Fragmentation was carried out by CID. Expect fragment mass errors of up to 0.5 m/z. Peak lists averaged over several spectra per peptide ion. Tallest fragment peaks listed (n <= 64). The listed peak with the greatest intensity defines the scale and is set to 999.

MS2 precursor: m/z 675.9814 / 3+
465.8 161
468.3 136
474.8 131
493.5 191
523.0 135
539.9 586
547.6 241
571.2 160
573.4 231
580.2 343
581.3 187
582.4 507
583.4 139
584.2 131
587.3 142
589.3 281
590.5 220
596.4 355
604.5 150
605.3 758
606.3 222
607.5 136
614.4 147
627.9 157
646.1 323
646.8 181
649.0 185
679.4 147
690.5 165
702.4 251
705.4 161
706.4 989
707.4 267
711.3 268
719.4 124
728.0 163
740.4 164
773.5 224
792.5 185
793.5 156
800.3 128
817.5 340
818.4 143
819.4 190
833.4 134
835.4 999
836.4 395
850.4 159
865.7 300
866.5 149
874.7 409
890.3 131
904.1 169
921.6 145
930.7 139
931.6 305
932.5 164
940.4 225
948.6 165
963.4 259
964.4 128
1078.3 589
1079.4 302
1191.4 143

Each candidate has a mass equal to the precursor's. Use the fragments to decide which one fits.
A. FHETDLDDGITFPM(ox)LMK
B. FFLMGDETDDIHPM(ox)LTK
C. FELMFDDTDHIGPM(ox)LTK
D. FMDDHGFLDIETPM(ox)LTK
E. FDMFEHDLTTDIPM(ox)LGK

Choose D, FMDDHGFLDIETPM(ox)LTK. Match counts for b and y ions: 3 for A, 7 for B, 7 for C, 19 for D and 2 for E.

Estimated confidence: 99%
Labelled peaks: y7 = 835.4, y6 = 706.4, y5 = 605.3, b9 = 1078.3, b9^2 = 539.9, y15^2 = 874.7, y7 iso1 = 836.4, b10^2 = 596.4, b5 = 646.1, b9 iso1 = 1079.4, y10^2 = 589.3, b12^2 = 711.3, y6 iso1 = 707.4, b8 = 963.4, b12-H2O^2 = 702.4, b16^2 or y16^2 = 940.4, y5 iso1 = 606.3, b10 = 1191.4, y5-H2O or b10-H2O^2 = 587.3, b14^2 = 833.4, y8^2 = 474.8, b8 iso1 = 964.4